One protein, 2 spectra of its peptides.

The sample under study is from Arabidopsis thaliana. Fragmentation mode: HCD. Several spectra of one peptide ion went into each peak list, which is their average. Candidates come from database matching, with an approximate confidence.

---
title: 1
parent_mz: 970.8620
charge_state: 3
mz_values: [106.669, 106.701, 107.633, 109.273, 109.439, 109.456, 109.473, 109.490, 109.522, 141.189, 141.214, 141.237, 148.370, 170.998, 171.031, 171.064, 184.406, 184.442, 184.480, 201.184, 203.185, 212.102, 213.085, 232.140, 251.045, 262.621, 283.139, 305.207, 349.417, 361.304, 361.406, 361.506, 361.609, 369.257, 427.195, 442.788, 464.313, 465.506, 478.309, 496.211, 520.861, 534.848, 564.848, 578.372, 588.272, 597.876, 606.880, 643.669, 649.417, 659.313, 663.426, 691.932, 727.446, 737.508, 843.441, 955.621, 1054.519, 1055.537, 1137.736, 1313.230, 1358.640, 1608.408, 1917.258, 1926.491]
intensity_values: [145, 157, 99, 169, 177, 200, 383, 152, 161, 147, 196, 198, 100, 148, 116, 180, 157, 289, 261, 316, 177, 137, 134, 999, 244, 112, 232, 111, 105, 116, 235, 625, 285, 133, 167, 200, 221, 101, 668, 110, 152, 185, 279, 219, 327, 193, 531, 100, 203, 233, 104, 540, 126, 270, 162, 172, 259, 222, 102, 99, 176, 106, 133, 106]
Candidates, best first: {"(+304.21)-K(+304.21)FALSGIGAVGC(+57.02)SPNALAGSPDGR": "very high"}
Fragment ions:
212.102,PN internal
213.085,PD internal
232.140,y2
283.139,PNA internal
305.207,tag ion
369.257,b1++
427.195,y4-NH3
442.788,b2++
478.309,b3++
534.848,b4++
578.372,b5++
588.272,y6
597.876,b6-H2O++
606.880,b6++
659.313,y7
663.426,b7++
691.932,b8++
727.446,b9++
737.508,b1
843.441,y9
955.621,b3
1054.519,y11
1055.537,y11 iso1
1137.736,b5-H2O
1358.640,y14

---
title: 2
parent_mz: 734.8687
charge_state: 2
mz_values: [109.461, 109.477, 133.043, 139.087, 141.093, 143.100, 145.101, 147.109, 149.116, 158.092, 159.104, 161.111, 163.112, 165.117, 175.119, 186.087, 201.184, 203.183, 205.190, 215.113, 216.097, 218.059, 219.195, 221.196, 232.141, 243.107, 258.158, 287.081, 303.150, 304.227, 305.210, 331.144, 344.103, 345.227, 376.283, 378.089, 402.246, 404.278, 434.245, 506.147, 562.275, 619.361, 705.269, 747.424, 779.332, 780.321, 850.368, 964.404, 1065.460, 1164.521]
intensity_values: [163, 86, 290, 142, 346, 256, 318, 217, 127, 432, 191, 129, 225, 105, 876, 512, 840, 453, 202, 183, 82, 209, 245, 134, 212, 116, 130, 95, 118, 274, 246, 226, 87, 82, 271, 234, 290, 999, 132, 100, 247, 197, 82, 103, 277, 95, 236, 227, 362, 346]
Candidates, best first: {"(+304.21)-VTNAGC(+57.02)C(+57.02)GIGR": "very high"}
Fragment ions:
133.043,immonium C(cam)
158.092,y1-NH3
175.119,y1
186.087,NA internal
215.113,y2-NH3
216.097,TN internal
218.059,GC(+57.02) internal
232.141,y2
243.107,NAG internal
305.210,tag ion
331.144,C(+57.02)GI internal
345.227,y3
376.283,a1
378.089,GC(+57.02)C(+57.02) internal
402.246,y4
404.278,b1
562.275,y5
619.361,b3
705.269,y6-NH3
747.424,b5
779.332,y7
850.368,y8
964.404,y9
1065.460,y10

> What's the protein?
GDSL esterase/lipase At1g29670 (At1g29670, Q9C7N4).

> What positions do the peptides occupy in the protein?
KFALSGIGAVGCSPNALAGSPDGR (214-237), VTNAGCCGIGR (293-303).

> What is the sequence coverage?
Coverage by residue: 35 of 363 (10%).